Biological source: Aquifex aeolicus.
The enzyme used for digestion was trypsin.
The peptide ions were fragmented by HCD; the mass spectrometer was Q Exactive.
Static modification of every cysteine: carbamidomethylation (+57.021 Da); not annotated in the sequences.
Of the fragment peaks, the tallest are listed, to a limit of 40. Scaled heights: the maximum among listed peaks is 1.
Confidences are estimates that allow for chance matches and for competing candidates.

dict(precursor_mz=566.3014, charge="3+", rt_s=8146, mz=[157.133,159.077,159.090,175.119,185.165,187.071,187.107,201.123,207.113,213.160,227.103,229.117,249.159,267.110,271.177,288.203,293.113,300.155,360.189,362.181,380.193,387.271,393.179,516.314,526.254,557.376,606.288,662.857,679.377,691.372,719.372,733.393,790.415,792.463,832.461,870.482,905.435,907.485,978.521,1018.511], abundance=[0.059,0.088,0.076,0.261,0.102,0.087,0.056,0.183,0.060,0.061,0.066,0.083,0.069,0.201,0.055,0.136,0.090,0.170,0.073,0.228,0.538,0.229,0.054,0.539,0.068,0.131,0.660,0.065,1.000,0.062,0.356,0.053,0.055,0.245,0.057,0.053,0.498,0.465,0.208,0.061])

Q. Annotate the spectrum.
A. 175.12 -> y1; 288.20 -> y2; 387.27 -> y3; 516.31 -> y4; 679.38 -> y5; 792.46 -> y6; 907.49 -> y7; 978.52 -> y8; 267.11 -> b2; 380.19 -> b3; 606.29 -> b5; 719.37 -> b6; 360.19 -> b6^2; 790.42 -> b7; 905.44 -> b8; 1018.51 -> b9; 271.18 -> y2-NH3; 362.18 -> b3-H2O; 159.08 -> internal AD-CO; 185.17 -> internal VL-CO; 187.07 -> internal AD; 201.12 -> internal DL-CO; 213.16 -> internal VL; 227.10 -> internal PE; 229.12 -> internal DL; 293.11 -> internal YE; 300.16 -> internal LAD; 526.25 -> internal PELAD

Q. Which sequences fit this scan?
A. HEIPELADLYEVLR
ID confidence: 0.99
Other candidates: -

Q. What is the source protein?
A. Uncharacterized protein (aq_336, O66668), residues 112 to 125.

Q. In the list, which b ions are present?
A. b2, b3, b5, b6, b7, b8 and b9.

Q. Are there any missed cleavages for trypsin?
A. None were missed.

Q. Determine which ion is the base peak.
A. The annotation at m/z 679.377 is y5, which stands for the last 5 residues (YEVLR), charge 1+.